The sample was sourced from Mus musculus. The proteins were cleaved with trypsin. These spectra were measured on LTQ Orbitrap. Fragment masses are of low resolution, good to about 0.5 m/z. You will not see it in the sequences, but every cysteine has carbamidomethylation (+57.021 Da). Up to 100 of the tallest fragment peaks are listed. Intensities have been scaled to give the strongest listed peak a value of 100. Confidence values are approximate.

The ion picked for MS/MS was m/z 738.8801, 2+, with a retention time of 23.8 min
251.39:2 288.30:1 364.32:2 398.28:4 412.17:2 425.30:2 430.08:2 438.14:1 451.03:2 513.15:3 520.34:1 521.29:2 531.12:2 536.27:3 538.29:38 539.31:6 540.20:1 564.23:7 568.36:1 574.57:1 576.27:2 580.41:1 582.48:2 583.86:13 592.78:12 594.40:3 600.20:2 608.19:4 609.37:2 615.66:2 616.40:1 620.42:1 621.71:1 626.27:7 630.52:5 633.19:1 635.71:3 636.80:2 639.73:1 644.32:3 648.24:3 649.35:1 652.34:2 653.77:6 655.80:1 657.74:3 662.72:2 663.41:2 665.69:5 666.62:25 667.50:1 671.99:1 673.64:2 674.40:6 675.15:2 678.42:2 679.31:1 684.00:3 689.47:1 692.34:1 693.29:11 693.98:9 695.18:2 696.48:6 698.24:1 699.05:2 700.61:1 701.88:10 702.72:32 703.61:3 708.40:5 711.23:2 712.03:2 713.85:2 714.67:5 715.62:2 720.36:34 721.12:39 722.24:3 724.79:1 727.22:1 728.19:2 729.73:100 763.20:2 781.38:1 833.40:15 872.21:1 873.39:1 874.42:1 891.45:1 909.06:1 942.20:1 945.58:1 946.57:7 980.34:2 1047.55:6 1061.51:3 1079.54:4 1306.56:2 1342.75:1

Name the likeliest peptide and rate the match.
EYHTLHQAVSSAK[Label:13C(6)] (very high)

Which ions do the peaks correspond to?
y4 398.28; b3-H2O 412.17; b3 430.08; b4-H2O 513.15; b10 2+ or y11-H2O 2+ 583.86; y11 2+ 592.78; b5-H2O 626.27; b5 644.32; y12 2+ 674.40; y7-H2O 678.42; y7 696.48; p-H2O 2+ 729.73; y8 833.40; y9 946.57; y10 1047.55; b9-H2O 1061.51; b9 1079.54; b12-H2O 1306.56

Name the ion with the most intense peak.
The peak at m/z 729.73 comes from p-H2O 2+, that is, the whole peptide after loss of water.

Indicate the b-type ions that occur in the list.
b3, b5 and b9.